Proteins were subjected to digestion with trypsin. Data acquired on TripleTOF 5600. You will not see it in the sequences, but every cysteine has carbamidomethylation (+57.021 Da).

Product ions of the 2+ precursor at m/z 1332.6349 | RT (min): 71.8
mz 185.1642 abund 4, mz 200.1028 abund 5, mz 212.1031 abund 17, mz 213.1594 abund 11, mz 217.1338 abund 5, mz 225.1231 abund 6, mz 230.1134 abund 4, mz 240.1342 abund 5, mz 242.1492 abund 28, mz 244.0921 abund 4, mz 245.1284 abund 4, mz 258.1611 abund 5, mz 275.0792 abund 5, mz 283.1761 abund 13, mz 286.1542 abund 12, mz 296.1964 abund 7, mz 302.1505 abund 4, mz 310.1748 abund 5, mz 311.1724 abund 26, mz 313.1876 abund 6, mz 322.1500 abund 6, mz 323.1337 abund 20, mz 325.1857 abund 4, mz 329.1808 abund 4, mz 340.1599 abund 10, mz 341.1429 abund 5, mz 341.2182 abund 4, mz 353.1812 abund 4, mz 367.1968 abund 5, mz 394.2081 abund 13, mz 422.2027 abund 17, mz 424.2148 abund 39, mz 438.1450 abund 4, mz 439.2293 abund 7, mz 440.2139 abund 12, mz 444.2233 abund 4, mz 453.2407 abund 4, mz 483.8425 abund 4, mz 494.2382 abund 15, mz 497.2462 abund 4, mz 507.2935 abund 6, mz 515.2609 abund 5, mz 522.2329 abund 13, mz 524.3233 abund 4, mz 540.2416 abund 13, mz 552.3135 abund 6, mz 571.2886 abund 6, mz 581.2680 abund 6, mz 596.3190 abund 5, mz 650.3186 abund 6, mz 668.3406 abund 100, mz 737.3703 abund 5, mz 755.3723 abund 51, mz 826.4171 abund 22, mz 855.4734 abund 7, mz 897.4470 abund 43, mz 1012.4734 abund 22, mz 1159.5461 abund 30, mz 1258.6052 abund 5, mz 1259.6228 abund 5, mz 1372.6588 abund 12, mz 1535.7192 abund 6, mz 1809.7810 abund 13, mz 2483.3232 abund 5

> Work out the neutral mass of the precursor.
A neutral mass of 2663.255 Da follows from (m/z − 1.00728) × 2.

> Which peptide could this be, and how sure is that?
LQAGTVWVNCYNVFDAASPFGGYK
Confidence: very strong

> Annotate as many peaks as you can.
200.1028: int(QA); 212.1031: int(AGT-H2O); 217.1338: int(PF-CO); 225.1231: b2-NH3; 230.1134: int(AGT); 242.1492: b2; 245.1284: int(PF); 258.1611: int(VW-CO); 275.0792: int(NC); 286.1542: int(VW); 302.1505: int(PFG); 310.1748: y2; 313.1876: b3; 329.1808: int(AGTV); 353.1812: b4-NH3; 367.1968: y3; 424.2148: y4; 438.1450: int(NCY); 444.2233: int(GTVW); 453.2407: b5-H2O; 522.2329: int(PFGGY); 552.3135: b6-H2O; 571.2886: y5; 668.3406: y6; 737.3703: y7-H2O; 755.3723: y7; 826.4171: y8; 855.4734: b8; 897.4470: y9; 1012.4734: y10; 1159.5461: y11; 1258.6052: y12; 1372.6588: y13; 1535.7192: y14; 1809.7810: y16

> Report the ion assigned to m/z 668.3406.
The ion observed at m/z 668.3406 is y6. It represents the last 6 residues (PFGGYK), charge 1+.

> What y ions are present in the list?
y2, y3, y4, y5, y6, y7, y8, y9, y10, y11, y12, y13, y14 and y16.

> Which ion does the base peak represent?
That peak, m/z 668.3406, is y6: the last 6 residues (PFGGYK), charge 1+.

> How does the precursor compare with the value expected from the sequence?
Theoretical m/z = 1332.6312, thus error = +2.8 ppm.